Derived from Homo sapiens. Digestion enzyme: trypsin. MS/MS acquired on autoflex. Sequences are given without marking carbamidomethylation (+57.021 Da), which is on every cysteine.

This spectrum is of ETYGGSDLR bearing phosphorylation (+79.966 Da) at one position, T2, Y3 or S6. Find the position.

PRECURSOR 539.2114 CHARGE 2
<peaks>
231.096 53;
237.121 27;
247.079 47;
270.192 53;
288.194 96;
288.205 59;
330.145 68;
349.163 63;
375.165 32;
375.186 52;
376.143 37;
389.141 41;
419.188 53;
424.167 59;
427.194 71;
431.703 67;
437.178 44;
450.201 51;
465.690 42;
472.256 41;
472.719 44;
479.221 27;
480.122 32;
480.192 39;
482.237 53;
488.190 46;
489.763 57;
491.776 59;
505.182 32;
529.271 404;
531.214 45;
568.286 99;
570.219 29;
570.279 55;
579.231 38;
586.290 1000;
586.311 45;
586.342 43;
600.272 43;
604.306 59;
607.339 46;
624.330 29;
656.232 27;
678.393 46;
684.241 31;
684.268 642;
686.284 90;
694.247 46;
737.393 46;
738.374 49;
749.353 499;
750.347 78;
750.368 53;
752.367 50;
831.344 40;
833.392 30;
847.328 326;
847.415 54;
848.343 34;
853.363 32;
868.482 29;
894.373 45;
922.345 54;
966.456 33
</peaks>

The site is S6: ETYGGS[+79.9663]DLR. There is a fit between y4 at 570.219 and y6 at 684.268 and S6, and none between y4 at 570.219 and y6 at 684.268 and Y3. The ion evidence from y7²⁺ at 424.167, y6 at 684.268 and y7 at 847.328 matches a modified S6 and not a modification on T2.

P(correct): 98%
What each peak is: b2 231.096, y2-H2O 270.192, y2 288.205, y7-H3PO4²⁺ 375.186, b3-H2O 376.143, y7²⁺ 424.167, y8-H2O²⁺ 465.690, y4-H3PO4 472.256, y5-H3PO4 529.271, y4 570.219, y6-H3PO4 586.290, y6 684.268, y7-H3PO4 749.353, y7 847.328